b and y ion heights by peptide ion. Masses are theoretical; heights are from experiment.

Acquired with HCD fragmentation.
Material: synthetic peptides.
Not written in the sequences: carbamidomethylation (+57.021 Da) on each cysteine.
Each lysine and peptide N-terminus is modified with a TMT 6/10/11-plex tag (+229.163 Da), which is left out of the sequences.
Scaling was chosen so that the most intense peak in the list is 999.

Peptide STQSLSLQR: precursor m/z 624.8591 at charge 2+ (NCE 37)
175.119;999 y1
833.457;609 b6
633.341;549 b4
1074.599;370 b8
746.425;310 b5
546.308;290 b3
932.516;210 y8
317.202;200 b1
503.294;190 y4
703.410;180 y6
946.541;170 b7
418.250;150 b2
831.468;130 y7
303.178;80 y2
416.262;70 y3

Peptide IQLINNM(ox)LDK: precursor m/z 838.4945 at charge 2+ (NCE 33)
376.276;999 y1
343.254;519 b1
471.313;500 b2
584.397;470 b3
697.481;400 b4
811.524;170 b5
491.303;160 y2
979.508;150 y6
604.387;120 y3
1300.713;90 b9
925.567;80 b6
1092.592;70 y7
1333.735;60 y9
1205.676;50 y8
751.422;40 y4
865.465;40 y5
1072.602;30 b7
667.371;20 y9(2+)
1185.686;20 b8

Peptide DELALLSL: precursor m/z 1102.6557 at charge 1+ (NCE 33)
658.361;999 b4
771.445;809 b5
587.324;450 b3
474.240;370 b2
884.529;340 b6
345.197;140 b1
971.561;100 b7

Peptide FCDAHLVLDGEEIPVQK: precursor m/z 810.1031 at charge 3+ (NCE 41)
430.700;999 b5(2+)
723.333;759 b4
652.296;559 b3
700.456;539 y4
504.334;320 y2
487.242;310 b6(2+)
376.276;240 y1
860.392;230 b5
536.776;120 b7(2+)
603.403;110 y3
537.269;80 b2
973.476;60 b6
650.831;50 b9(2+)
377.239;40 b1
813.540;30 y5
350.731;20 y4(2+)
593.318;20 b8(2+)
679.342;20 b10(2+)
1072.545;20 b7
743.864;10 b11(2+)
942.582;10 y6

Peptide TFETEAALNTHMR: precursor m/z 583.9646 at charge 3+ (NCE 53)
331.218;999 b1
607.329;829 b3
478.286;709 b2
175.119;539 y1
708.377;300 b4
306.159;270 y2
837.419;250 b5
443.218;150 y3
658.309;140 y5
544.266;110 y4
222.113;60 y3(2+)
771.393;50 y6
908.456;50 b6
842.430;30 y7
272.637;10 y4(2+)
913.467;10 y8

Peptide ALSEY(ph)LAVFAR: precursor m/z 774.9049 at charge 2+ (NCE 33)
301.207;999 b1
414.291;929 b2
175.119;899 y1
393.224;859 y3
1057.517;619 b7
1156.585;619 b8
1135.518;599 y9
1248.602;400 y10
246.156;340 y2
873.396;300 b5
501.323;270 b3
986.480;270 b6
630.366;240 b4
492.293;210 y4
1303.654;200 b9
919.444;190 y7
1374.691;170 b10
563.330;140 y5
1048.486;120 y8
676.414;80 y6

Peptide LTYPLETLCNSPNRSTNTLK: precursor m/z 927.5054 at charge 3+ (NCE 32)
1087.575;999 y17(2+)
343.254;989 b1
607.365;869 b3
444.302;809 b2
376.276;649 y1
1219.631;500 y19(2+)
1169.107;400 y18(2+)
946.545;240 b6
489.360;230 y2
892.530;150 y6
817.502;140 b5
630.367;130 y9(2+)
673.883;130 y10(2+)
1039.049;120 y16(2+)
982.507;110 y15(2+)
867.462;100 y13(2+)
810.920;90 y12(2+)
944.993;90 b14(2+)
730.905;80 y11(2+)
805.498;80 y5
524.819;70 y7(2+)
704.450;70 y4
1047.592;70 b7
1203.120;70 b19(2+)
590.407;50 y3

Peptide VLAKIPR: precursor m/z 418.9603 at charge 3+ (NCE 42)
435.812;999 b4(2+)
175.119;420 y1
329.239;360 b1
513.360;360 b3
272.172;350 y2
442.323;350 b2
463.821;210 y6(2+)
385.256;90 y3
926.635;90 y6
407.279;80 y5(2+)
492.355;80 b5(2+)
813.551;50 y5
371.760;20 y4(2+)
742.514;20 y4

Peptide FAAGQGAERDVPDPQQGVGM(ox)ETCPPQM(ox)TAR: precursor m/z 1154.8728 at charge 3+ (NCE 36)
772.389;999 b13(2+)
616.815;160 b10(2+)
377.239;50 b1
666.349;50 b11(2+)
977.484;50 b17(2+)
448.276;40 b2
519.313;40 b3
1543.770;40 b13
816.403;30 y7
1027.019;30 b18(2+)
1232.622;30 b10
246.156;20 y2
704.393;20 b5
884.944;20 b15(2+)
948.974;20 b16(2+)
961.494;20 b8
1055.529;20 b19(2+)
1077.482;20 y9
175.119;10 y1
408.705;10 y7(2+)
559.301;10 b9(2+)
576.334;10 b4
761.414;10 b6
832.451;10 b7
976.434;10 y8
1331.691;10 b11
1919.841;10 y17